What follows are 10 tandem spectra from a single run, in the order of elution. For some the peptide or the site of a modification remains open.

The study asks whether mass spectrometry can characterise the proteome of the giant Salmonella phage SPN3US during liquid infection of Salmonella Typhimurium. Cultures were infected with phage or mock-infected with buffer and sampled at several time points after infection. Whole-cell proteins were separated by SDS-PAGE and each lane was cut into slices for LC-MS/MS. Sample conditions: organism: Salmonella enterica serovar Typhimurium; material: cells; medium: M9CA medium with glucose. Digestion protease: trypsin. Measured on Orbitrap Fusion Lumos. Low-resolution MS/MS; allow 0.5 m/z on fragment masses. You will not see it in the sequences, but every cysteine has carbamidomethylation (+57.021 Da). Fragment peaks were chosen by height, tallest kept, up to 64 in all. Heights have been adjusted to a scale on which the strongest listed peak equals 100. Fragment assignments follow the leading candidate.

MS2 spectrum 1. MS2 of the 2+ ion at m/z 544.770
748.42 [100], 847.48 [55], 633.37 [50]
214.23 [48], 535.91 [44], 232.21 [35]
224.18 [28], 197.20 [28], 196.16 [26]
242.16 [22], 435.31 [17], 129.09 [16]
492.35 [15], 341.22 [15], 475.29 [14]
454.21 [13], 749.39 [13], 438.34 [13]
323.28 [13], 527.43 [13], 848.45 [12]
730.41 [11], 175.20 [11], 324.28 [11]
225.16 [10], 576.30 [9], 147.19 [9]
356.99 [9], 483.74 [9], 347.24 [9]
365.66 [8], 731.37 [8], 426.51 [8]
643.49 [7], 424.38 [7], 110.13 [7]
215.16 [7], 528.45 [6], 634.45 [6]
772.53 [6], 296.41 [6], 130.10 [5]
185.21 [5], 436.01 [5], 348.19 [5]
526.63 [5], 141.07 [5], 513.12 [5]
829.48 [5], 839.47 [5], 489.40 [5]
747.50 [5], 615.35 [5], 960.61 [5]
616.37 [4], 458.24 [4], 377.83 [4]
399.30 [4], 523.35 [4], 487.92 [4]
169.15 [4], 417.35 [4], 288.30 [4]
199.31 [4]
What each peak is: y1 +R (175.20); y2 +G (232.21); y3 +D (347.24); y4 +Q (475.29); y5 +T (576.30); y6 +G (633.37); y7 +N[Deamidated] (748.42); y8 +V (847.48); y8(2+) (424.38); y9 +L (960.61); b2 +QL (242.16); b3 +V (341.22); y4-NH3 (458.24); y6-H2O (615.35); y7-H2O (730.41); b2-H2O (224.18); b3-H2O (323.28); b4-H2O (438.34); b8-H2O (839.47); a2 (214.23); precursor-H2O(2+) (535.91); y6 isotope (634.45); y7 isotope (749.39); y8 isotope (848.45)
Proposed peptides:
1. QLVN[Deamidated]GTQDGR: 99%
Theoretical neutral mass: 1087.5258 Da | Bonds covered: 9 of 9 | Precursor neutral mass: 1087.525 Da

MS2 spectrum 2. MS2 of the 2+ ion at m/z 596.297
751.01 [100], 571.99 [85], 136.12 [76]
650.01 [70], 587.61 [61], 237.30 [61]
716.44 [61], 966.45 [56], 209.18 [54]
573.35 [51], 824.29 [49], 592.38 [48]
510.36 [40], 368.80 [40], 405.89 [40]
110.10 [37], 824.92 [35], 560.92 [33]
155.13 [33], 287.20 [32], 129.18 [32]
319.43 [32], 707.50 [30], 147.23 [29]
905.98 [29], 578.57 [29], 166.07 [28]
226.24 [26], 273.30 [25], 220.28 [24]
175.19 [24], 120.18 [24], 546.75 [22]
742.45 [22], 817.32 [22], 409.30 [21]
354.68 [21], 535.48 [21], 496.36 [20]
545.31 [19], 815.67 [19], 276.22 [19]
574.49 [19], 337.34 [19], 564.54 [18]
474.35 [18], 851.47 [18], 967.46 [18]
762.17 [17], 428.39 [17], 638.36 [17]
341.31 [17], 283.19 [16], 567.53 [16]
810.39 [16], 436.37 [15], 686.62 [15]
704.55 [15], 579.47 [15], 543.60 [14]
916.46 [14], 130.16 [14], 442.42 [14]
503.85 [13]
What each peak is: y1 +K (147.23); y2 +E (276.22); y6 (704.55); y7 +F (851.47); y8 +D (966.45); b2 +[Delta:H(2)C(2)]-AK (226.24); b3 +D (341.31); b7 (817.32); b8 +V (916.46); y1-H2O (129.18); b2-NH3 (209.18); precursor-H2O(2+) (587.61); immonium F (120.18); y8 isotope (967.46)
Proposed peptides:
1. [Delta:H(2)C(2)]-AKDFEEAVEK: 60%
2. something else: 40%
Precursor neutral mass: 1190.579 Da

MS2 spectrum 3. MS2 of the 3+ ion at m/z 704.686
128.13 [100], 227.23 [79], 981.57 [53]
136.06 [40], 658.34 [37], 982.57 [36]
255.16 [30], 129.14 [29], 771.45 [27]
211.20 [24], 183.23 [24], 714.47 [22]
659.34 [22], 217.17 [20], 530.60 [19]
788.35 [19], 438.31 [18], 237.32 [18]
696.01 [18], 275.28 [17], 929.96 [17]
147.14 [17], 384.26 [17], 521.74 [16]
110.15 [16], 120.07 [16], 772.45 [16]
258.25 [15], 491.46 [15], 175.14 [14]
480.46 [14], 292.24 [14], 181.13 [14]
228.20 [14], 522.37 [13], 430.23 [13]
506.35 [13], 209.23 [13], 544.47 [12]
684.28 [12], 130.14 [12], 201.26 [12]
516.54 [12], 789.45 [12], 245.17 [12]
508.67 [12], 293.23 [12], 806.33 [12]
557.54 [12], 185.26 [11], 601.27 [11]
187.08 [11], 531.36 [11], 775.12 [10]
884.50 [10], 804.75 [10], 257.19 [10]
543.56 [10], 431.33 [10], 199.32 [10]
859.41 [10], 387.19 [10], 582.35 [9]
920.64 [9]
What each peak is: y1 +K (147.14); y2 +Q (275.28); y3 +Y (438.31); y4 +Y (601.27); y5 +G (658.34); y6 +I (771.45); y7 +L (884.50); y8 +P (981.57); y8(2+) (491.46); b2 +[Acetyl]-LV (255.16); b3 +E (384.26); b5 +YH (684.28); b7(2+) +QM[Oxidation] (480.46); y2-H2O (257.19); a1 (128.13); a2 (227.23); immonium H (110.15); immonium Y (136.06); y6 isotope (772.45); y8 isotope (982.57)
Proposed peptides:
1. [Acetyl]-LVEYHQM[Oxidation]TAPLIGYYQK: 90%
Theoretical neutral mass: 2111.0398 Da | Bonds covered: 12 of 16 | Precursor neutral mass: 2111.036 Da

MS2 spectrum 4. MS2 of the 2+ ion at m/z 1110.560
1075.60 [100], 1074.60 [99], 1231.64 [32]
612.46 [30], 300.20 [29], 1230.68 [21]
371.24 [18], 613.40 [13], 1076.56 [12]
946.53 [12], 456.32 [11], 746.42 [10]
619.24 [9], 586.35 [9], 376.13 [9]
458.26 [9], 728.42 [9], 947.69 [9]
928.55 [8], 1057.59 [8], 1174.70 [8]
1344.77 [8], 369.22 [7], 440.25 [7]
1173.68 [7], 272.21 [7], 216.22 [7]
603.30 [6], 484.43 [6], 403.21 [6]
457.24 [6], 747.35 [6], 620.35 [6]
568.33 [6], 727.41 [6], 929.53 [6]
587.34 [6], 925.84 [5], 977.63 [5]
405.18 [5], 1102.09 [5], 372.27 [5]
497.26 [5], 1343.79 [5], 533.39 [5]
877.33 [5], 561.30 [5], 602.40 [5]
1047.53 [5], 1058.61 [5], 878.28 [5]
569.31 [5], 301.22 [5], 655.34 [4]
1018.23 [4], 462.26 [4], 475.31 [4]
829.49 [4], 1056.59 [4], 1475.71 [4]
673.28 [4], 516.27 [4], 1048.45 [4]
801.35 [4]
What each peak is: y4 (456.32); y5 +R (612.46); y6 +D (727.41); y8 +SY (977.63); y9 +P (1074.60); y10 +V (1173.68); y11 +G (1230.68); y12 +L (1343.79); b3 +ADL (300.20); b4 +A (371.24); b5 +S (458.26); b6 +Q (586.35); b7 +C (746.42); b8 +M (877.33); b10 +LG (1047.53); y9-H2O (1056.59); y9-NH3 (1057.59); b5-H2O (440.25); b6-H2O (568.33); b7-H2O (728.42); b14-H2O (1475.71); a3 (272.21); b4 isotope (372.27); y5 isotope (613.40); b7 isotope (747.35); b10 isotope (1048.45); y9-NH3 isotope (1058.61)
Proposed peptides:
1. ADLASQCMLGVPSYDRPLVK: 99%
Theoretical neutral mass: 2219.1079 Da | Bonds covered: 13 of 19 | Precursor neutral mass: 2219.105 Da

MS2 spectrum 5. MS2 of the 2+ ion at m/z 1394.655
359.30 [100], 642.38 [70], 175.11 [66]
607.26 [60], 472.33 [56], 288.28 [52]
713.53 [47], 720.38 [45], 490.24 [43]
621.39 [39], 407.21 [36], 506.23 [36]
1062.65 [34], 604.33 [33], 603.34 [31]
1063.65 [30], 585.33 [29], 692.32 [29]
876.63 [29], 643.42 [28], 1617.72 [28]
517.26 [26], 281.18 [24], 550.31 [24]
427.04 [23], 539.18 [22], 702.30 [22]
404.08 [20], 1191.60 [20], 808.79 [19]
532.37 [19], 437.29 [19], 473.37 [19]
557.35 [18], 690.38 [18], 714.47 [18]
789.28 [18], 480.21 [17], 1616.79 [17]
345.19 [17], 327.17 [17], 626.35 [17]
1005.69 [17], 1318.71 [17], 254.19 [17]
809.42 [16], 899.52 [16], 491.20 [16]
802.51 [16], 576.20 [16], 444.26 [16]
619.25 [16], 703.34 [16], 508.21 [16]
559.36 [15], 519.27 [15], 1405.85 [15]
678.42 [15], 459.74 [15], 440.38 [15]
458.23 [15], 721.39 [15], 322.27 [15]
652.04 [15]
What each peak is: y1 +R (175.11); y2 +I (288.28); y3 +A (359.30); y4 +L (472.33); y5 +L (585.33); y6 +G (642.38); y7 +A (713.53); y8 +Y (876.63); y9 +E (1005.69); y10 +G (1062.65); y13 +GAQ (1318.71); y14 +S (1405.85); y16(2+) +PN[Deamidated] (809.42); b5 (550.31); b6 +A (621.39); b3-H2O (254.19); b5-H2O (532.37); b6-H2O (603.34); a4 (407.21); y4 isotope (473.37); y6 isotope (643.42); y7 isotope (714.47)
Proposed peptides:
1. LTGYDALCM[Oxidation]QPN[Deamidated]SGAQGEYAGLLAIR isolated at M+2: 70%
2. LTGYDALCM[Oxidation]Q[Deamidated]PNSGAQGEYAGLLAIR isolated at M+2: 10%
3. something else: 20%
Precursor neutral mass: 2787.295 Da (M+2 peak)

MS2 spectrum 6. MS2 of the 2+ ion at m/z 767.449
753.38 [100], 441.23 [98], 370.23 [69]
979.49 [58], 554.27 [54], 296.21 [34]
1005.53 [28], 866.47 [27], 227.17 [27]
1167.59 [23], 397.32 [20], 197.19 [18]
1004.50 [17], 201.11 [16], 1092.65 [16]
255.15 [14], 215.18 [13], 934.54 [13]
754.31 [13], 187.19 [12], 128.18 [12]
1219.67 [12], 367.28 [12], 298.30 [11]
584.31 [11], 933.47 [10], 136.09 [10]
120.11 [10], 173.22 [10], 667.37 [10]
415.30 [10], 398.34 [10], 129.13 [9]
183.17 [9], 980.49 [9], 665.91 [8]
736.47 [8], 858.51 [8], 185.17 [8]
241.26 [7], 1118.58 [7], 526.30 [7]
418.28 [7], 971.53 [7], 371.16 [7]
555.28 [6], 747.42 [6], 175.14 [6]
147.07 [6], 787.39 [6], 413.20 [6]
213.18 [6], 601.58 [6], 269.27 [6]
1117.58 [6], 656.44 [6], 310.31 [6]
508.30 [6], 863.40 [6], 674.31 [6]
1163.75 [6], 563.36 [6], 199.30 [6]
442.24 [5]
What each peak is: y1 +R (175.14); y5 (674.31); y6 +L (787.39); y7 +A (858.51); y8 +L (971.53); y10 +PV (1167.59); y10(2+) (584.31); b2 +[Delta:H(2)C(2)]-LG (197.19); b3 +V (296.21); b4 +A (367.28); b6 +PV (563.36); b8 +LA (747.42); y5-H2O (656.44); immonium F (120.11)
Proposed peptides:
1. [Delta:H(2)C(2)]-LGVAPVLALFSHQR: 35%
2. something else: 65%
Precursor neutral mass: 1532.883 Da

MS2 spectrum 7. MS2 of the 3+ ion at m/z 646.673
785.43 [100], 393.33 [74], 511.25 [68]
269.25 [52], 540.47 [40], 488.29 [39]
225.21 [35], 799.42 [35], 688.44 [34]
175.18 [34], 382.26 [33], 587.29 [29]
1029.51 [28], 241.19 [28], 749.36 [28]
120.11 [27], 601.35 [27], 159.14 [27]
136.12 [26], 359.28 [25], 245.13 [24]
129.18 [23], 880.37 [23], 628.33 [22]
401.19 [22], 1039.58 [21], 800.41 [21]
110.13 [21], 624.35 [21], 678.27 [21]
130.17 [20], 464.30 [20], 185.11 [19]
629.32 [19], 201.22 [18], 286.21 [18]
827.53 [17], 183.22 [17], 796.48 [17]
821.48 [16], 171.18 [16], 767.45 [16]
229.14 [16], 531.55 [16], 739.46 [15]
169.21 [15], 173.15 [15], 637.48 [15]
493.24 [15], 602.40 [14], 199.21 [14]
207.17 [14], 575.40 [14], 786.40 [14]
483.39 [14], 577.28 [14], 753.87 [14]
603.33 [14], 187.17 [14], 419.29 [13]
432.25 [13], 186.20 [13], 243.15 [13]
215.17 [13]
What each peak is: y1 +R (175.18); y3 +AL (359.28); y4 +E (488.29); y5 +V (587.29); y6 +T (688.44); y7 +P (785.43); y7(2+) (393.33); y9 +DE (1029.51); b2 +[Delta:H(2)C(2)]-EL (269.25); b3 +L (382.26); b4 +E (511.25); b5 +I (624.35); b6 +D (739.46); b7 +G (796.48); b10(2+) +LDE (577.28); y7-H2O (767.45); b4-H2O (493.24); a2 (241.19); y7 isotope (786.40)
Proposed peptides:
1. [Delta:H(2)C(2)]-ELLEIDGLDEPTVEALR: 85%
2. something else: 15%
Theoretical neutral mass: 1936.9993 Da | Bonds covered: 13 of 16 | Precursor neutral mass: 1936.997 Da

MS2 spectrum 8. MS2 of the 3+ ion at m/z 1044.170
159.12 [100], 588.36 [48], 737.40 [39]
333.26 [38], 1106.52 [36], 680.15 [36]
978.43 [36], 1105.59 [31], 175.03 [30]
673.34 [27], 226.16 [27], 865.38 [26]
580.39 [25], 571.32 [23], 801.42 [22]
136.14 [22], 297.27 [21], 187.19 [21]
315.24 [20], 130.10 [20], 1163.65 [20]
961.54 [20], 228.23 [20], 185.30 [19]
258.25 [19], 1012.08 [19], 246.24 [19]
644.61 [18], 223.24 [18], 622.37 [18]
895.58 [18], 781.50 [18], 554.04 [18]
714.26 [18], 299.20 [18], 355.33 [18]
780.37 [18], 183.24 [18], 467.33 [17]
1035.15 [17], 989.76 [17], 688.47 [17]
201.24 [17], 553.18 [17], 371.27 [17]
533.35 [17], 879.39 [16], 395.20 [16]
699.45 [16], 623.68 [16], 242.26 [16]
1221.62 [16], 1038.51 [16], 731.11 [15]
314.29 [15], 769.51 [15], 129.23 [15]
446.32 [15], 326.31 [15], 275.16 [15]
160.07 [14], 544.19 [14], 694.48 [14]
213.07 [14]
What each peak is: y1 +R (175.03); y2 +A (246.24); y3 +S (333.26); y4 +I (446.32); y5 +S (533.35); y6 +M[Oxidation] (680.15); y7 +G (737.40); y8 +Q (865.38); y9 +L (978.43); b2 +GE (187.19); b8 (879.39); b11(2+) +PQA (588.36); y3-H2O (315.24); y9-NH3 (961.54); a2 (159.12); immonium Y (136.14)
Proposed peptides:
1. GEIPAHCNPQALAEYINCILQGM[Oxidation]SISAR isolated at M+1: 98%
Theoretical neutral mass: 3128.4842 Da | Bonds covered: 12 of 27 | Precursor neutral mass: 3129.488 Da (M+1 peak)

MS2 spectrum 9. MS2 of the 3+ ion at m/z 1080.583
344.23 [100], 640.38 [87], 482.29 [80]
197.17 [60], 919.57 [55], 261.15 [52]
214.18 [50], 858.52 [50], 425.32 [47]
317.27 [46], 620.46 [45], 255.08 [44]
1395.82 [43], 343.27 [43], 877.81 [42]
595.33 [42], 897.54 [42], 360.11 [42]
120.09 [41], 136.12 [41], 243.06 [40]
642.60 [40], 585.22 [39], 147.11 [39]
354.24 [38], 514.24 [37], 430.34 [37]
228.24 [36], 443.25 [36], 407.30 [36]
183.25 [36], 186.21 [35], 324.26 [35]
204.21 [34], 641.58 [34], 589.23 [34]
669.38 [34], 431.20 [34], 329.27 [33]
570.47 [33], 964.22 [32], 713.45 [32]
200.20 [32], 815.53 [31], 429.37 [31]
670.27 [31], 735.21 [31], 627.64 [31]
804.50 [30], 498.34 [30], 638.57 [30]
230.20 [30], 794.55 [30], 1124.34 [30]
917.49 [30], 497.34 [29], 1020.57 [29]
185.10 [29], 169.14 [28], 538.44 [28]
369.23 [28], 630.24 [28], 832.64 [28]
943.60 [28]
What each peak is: y1 +K (147.11); y2 +G (204.21); y3 +I (317.27); y4 +L (430.34); y6 +PL (640.38); y8 +AM[Oxidation] (858.52); b2 +[Delta:H(2)C(2)]-LG (197.17); b3 +F (344.23); b5 +IY (620.46); b11 (1395.82); b13(2+) +PD (804.50); b16(2+) +FTA (964.22); b17(2+) +L (1020.57); y2-H2O (186.21); a2 (169.14); immonium F (120.09); immonium Y (136.12)
Proposed peptides:
1. [Delta:H(2)C(2)]-LGFIYQFHHLLPDFTALENVAM[Oxidation]PLLIGK: 90%
Theoretical neutral mass: 3238.7253 Da | Bonds covered: 13 of 27 | Precursor neutral mass: 3238.727 Da

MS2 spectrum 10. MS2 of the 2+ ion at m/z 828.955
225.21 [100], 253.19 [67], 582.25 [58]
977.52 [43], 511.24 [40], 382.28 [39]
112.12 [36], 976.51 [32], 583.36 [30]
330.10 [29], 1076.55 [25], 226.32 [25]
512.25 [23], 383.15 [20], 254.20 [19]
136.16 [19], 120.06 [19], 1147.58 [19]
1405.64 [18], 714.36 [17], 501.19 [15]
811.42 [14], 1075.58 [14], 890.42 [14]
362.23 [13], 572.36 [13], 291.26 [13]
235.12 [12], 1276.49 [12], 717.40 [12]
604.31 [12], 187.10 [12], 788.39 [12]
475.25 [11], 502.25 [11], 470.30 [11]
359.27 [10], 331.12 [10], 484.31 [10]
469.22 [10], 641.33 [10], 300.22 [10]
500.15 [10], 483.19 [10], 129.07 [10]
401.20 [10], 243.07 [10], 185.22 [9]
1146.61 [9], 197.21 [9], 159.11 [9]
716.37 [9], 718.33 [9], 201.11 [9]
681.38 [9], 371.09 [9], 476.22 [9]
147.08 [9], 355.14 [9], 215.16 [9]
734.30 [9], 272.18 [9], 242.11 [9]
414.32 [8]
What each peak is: y1 +K (147.08); y3 +SG (291.26); y4 +A (362.23); y5 +L (475.25); y6 +E (604.31); y7 +L (717.40); y8 +A (788.39); y10 +ST (976.51); y11 +V (1075.58); y12 +A (1146.61); b2 +[Delta:H(2)C(2)]-IL (253.19); b3 +E (382.28); b4 +E (511.24); b5 +A (582.25); b6 +V (681.38); y1-H2O (129.07); y2-NH3 (187.10); b2-H2O (235.12); a1 (112.12); a2 (225.21); a4 (483.19)
Proposed peptides:
1. [Delta:H(2)C(2)]-ILEEAVSTALELASGK: 90%
Theoretical neutral mass: 1655.8982 Da | Bonds covered: 12 of 15 | Precursor neutral mass: 1655.895 Da